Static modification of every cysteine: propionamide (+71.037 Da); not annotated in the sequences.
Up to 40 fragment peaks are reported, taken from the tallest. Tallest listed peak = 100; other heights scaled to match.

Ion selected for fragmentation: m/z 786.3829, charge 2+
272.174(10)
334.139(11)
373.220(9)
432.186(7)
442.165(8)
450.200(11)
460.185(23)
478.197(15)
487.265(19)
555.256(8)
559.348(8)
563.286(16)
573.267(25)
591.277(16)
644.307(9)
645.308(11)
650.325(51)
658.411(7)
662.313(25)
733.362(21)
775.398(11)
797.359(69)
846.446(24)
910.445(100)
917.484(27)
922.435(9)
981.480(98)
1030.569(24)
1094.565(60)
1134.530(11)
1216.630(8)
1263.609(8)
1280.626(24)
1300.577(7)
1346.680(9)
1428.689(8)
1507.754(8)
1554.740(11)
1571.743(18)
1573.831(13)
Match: GSFGELALM[Oxidation]YNTPR (confidence 99%)
Mods: oxidation on M9 | Calculated monoisotopic mass: 1570.7450 Da | Explained intensity: 87% | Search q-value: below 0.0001 | Measured neutral mass: 1570.751 Da | Order not shown by the fragments: G1-F3, G4-E5, P13-R14
Annotation:
272.174(10) y2
334.139(11) internal FGE
373.220(9) y3
432.186(7) n/a
442.165(8) n/a
450.200(11) a5
460.185(23) b5-H2O
478.197(15) b5
487.265(19) y4
555.256(8) n/a
559.348(8) n/a
563.286(16) a6
573.267(25) b6-H2O
591.277(16) b6
644.307(9) b7-H2O
645.308(11) n/a
650.325(51) y5
658.411(7) n/a
662.313(25) b7
733.362(21) y6-CH4SO
775.398(11) b8
797.359(69) y6
846.446(24) y7-CH4SO
910.445(100) y7
917.484(27) y8-CH4SO
922.435(9) b9
981.480(98) y8
1030.569(24) y9-CH4SO
1094.565(60) y9
1134.530(11) n/a
1216.630(8) y11-CH4SO
1263.609(8) y11-NH3
1280.626(24) y11
1300.577(7) b12
1346.680(9) n/a
1428.689(8) n/a
1507.754(8) n/a
1554.740(11) n/a
1571.743(18) parent
1573.831(13) n/a

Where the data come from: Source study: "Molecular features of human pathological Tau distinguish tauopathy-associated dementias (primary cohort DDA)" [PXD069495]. Source organism: Homo sapiens. Recorded for this sample: material: cerebral cortex; clinical group: chronic traumatic encephalopathy; extract: sarkosyl-insoluble fraction. Proteolysis was carried out with trypsin. Recorded on timsTOF Pro.